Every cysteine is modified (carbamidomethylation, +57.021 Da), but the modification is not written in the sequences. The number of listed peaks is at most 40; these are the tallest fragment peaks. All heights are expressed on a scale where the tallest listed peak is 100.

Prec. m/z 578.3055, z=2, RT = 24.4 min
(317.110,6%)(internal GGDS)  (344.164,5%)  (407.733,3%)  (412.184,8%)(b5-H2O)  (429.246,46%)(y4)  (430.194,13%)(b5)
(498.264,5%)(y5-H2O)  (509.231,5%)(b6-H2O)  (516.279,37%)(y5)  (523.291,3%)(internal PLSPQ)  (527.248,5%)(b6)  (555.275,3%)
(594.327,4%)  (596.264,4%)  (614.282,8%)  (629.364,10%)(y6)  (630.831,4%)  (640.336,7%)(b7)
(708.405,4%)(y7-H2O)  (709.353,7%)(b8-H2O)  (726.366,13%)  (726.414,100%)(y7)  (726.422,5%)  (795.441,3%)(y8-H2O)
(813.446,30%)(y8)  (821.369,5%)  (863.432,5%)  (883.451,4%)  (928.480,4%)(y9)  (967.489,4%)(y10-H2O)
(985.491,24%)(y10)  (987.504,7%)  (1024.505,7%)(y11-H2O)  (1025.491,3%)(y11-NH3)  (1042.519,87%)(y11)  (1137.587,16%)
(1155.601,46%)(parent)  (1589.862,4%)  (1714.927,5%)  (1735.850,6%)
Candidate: IGGDSPLSPQGK (prob. 0.99)
PTMs: none | Error: +2.8 ppm | Cleavages seen: 8 of 11 | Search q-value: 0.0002 | Observed mass: 1154.596 Da | Order not fixed by the main ion series: P9-K12

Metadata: Species: Adineta vaga. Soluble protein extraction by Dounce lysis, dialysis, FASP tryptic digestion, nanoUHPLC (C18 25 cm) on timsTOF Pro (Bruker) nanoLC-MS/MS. The sample: material: whole animal soluble protein extract. Enzyme used for proteolysis: trypsin. Measurements were performed with timsTOF Pro as the instrument.